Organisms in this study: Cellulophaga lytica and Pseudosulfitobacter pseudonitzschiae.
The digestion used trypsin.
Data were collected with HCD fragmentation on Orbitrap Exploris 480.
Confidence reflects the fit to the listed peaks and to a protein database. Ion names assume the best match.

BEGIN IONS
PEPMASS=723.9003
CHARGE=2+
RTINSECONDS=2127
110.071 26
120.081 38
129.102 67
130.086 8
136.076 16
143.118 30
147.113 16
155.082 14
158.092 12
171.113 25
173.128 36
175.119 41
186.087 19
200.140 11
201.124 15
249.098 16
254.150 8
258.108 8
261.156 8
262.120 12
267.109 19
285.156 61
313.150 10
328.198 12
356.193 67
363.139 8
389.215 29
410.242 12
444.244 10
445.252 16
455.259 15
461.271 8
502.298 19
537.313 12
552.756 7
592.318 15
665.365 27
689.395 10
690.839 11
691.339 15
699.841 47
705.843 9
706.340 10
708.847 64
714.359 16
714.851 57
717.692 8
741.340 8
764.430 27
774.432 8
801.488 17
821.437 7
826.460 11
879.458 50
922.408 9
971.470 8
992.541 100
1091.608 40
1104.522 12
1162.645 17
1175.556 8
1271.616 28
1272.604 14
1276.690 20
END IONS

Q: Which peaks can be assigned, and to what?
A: 129.102 -> y1-H2O, 130.086 -> y1-NH3, 136.076 -> immonium Y, 143.118 -> a2, 147.113 -> y1, 158.092 -> internal-NA-CO, 171.113 -> b2, 186.087 -> internal-NA, 261.156 -> y2, 285.156 -> b3, 328.198 -> a4, 356.193 -> b4, 389.215 -> y4, 455.259 -> b5, 502.298 -> y5, 665.365 -> y6, 764.430 -> y7, 879.458 -> y8, 992.541 -> y9, 1091.608 -> y10, 1162.645 -> y11, 1276.690 -> y12

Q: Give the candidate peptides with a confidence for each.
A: AVNAVLDVYLGANK
Match confidence: secure, 99%

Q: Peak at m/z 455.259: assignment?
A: Ion b5 is the peak at m/z 455.259: the first 5 residues (AVNAV), charge 1+.

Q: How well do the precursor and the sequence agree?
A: With a calculated m/z of 723.9012, the error comes to -1.2 ppm.

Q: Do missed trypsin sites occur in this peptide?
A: No site was missed.

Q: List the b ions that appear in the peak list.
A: b2, b3, b4 and b5.